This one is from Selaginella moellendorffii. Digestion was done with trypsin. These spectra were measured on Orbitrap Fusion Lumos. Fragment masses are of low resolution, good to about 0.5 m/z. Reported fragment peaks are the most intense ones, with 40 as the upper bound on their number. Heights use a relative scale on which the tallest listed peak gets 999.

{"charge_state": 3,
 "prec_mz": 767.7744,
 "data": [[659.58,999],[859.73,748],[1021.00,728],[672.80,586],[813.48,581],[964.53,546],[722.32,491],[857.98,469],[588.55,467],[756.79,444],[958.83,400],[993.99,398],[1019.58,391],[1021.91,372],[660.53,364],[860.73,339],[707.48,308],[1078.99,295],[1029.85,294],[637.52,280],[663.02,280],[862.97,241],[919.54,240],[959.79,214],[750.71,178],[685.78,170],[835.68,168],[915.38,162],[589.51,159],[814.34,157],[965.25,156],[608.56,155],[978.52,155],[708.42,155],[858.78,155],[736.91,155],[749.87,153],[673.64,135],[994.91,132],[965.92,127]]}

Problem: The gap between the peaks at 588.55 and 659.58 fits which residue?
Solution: The separation is 71.03, consistent with alanine (A) at residue mass 71.04.

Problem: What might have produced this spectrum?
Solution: YTSLLEKPQVLAVSLANVIDK (99%)

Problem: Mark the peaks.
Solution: 588.55 = y5; 589.51 = y5 iso1; 659.58 = y6; 660.53 = y6 iso1; 672.80 = b12++; 685.78 = y13++; 707.48 = b6; 708.42 = b6 iso1; 722.32 = b13++; 835.68 = b7; 857.98 = b16++; 859.73 = y8; 860.73 = y8 iso1; 862.97 = y16++; 958.83 = y9; 959.79 = y9 iso1; 964.53 = b18++; 1019.58 = y19++; 1021.00 = b19++; 1029.85 = y10

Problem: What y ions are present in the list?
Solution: y5, y6, y8, y9, y10, y13, y16 and y19.

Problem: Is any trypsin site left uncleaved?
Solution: There are none.